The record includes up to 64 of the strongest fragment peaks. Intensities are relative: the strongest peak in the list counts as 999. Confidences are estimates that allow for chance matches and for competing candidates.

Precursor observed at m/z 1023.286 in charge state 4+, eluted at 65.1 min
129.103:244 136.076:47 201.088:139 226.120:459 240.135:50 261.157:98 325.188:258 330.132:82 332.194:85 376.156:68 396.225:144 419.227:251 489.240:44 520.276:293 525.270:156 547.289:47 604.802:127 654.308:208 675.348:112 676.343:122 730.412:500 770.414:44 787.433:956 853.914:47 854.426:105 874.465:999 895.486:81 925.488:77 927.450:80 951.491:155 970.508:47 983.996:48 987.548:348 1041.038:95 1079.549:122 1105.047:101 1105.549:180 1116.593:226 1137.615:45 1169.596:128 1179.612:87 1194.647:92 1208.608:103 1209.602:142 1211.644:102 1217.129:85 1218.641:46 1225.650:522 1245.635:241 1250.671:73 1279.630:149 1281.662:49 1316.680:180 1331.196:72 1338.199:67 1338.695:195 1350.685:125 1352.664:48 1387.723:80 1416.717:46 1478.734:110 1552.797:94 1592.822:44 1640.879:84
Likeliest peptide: KAEAFQLYQEAAQLDM[Oxidation]LLEKLPQVAEEISGPLTSANK, probability 99%
Mods: oxidation on M16 | Formula: C181H293N45O60S | Theoretical neutral mass: 4089.0980 Da | Bond coverage: 25 of 36 | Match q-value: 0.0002 | Protein: Flotillin-1 (FLOT1, O75955)
Explained peaks: 261.157 y2, 332.194 y3, 419.227 y4, 520.276 y5, 730.412 y7, 787.433 y8, 874.465 y9, 987.548 y10, 1116.593 y11, 1245.635 y12, 1316.680 y13, 1640.879 y16, 547.289 b5, 675.348 b6, 951.491 b8, 1079.549 b9, 1208.608 b10, 604.802 b10^2+, 1279.630 b11, 1350.685 b12, 1478.734 b13, 853.914 b15^2+, 927.450 b16^2+, 983.996 b17^2+, 1105.047 b19^2+, 1225.650 b21^2+, 1338.199 b23^2+, 1387.723 b24^2+, 925.488 b24^3+, 129.103 y1-H2O, 970.508 y10-NH3, 770.414 b7-H2O, 1217.129 b21-NH3^2+, 201.088 AE internal, 226.120 PQ internal, 325.188 PQV internal, 330.132 AEE internal, 376.156 LDM[Oxidation] internal, 396.225 PQVA internal, 489.240 LDM[Oxidation]L internal, 525.270 PQVAE internal, 654.308 PQVAEE internal, 136.076 imm Y, 1105.549 b19^2+ isotope, 1209.602 b10 isotope, 1338.695 b23^2+ isotope

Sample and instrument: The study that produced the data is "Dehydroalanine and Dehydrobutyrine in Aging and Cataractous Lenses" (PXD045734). Organism(s): Homo sapiens. Conditions of this sample: material: lens fiber cells; extract: urea-insoluble fraction; lens region: outer nucleus. Peptides were produced with trypsin as the protease. Recorded with HCD fragmentation (instrument: Q Exactive).